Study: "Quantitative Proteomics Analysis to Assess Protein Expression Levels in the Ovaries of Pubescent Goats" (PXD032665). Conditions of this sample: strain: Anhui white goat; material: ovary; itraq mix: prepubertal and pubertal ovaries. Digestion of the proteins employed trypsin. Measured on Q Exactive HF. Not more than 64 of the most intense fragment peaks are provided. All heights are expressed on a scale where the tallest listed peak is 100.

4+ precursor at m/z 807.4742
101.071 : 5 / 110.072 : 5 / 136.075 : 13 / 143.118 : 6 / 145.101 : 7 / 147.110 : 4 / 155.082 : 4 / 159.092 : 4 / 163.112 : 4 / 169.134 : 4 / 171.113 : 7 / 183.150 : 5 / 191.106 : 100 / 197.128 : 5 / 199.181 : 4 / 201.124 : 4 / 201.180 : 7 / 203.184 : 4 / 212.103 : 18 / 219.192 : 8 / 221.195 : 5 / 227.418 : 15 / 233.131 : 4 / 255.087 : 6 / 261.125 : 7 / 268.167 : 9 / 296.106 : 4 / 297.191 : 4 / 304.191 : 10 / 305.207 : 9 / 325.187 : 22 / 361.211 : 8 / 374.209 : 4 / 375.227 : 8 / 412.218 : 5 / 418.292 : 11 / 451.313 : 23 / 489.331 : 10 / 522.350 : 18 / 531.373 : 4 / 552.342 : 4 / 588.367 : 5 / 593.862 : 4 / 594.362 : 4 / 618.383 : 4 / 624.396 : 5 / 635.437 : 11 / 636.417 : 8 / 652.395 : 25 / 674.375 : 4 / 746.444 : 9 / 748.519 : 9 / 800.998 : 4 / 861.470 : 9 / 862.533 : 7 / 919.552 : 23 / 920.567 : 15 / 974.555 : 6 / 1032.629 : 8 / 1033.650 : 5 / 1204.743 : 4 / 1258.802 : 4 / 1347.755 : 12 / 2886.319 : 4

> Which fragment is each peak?
y1 +K(+304.21) at 451.313, y2 +A at 522.350, y3 +I at 635.437, y4 +I at 748.519, y9 at 1258.802, b1 +(+304.21)-I at 418.292, b2 +A at 489.331, b3 +Y at 652.395, b5 +PL at 862.533, b6 +G at 919.552, b7 +L at 1032.629, b9 +AT at 1204.743, a3 at 624.396, int(PVQ) at 325.187, int(YPL) at 374.209, int(PVQS) at 412.218, immonium Q at 101.071, immonium Y at 136.075

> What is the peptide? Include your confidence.
* (+304.21)-IAYPLGLATLGATVC(+57.02)YPVQSVIIAK(+304.21), 99%

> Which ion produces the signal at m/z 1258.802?
Ion y9 is the peak at m/z 1258.802: the last 9 residues (PVQSVIIAK), charge 1+.

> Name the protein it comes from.
MICOS complex subunit (APOOL, A0A452DYZ3), residues 134 to 158.

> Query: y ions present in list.
y1, y2, y3, y4 and y9.

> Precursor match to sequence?
theoretical_mz=807.4738; error=+0.5 ppm.